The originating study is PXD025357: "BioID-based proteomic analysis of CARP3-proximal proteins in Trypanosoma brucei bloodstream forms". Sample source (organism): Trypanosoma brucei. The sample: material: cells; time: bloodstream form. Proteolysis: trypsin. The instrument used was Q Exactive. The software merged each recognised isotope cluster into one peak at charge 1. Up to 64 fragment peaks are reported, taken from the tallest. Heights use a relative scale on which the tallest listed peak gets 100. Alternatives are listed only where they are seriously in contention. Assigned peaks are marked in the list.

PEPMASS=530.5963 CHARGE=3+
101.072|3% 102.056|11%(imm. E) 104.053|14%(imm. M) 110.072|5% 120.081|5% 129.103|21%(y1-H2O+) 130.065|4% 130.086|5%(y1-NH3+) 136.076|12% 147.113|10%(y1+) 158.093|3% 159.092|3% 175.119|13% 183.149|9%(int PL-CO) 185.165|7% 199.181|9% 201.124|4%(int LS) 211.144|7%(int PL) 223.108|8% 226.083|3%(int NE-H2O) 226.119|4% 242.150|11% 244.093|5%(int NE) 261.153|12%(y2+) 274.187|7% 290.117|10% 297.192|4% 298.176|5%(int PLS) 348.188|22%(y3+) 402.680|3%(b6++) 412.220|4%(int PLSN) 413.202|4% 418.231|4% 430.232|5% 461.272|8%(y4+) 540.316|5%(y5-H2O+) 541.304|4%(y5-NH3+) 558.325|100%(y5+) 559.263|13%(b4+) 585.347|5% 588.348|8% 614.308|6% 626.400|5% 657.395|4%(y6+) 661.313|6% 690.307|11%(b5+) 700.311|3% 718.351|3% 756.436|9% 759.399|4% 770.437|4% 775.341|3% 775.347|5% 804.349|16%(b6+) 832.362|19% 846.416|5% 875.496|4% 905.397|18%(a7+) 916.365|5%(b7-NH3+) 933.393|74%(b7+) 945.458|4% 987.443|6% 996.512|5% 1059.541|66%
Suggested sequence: LREC[Carbamidomethyl]MNEVPLSNK
Conf.: confident, 99%
Mods: carbamidomethylation on C4; Elemental formula: C65H112N20O22S2; Theoretical neutral mass: 1588.7701 Da; Precursor mass error: -1.9 ppm; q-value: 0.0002; Taxon: Trypanosoma brucei; Measured neutral mass: 1588.767 Da; Residues the ladder does not order: L1-C4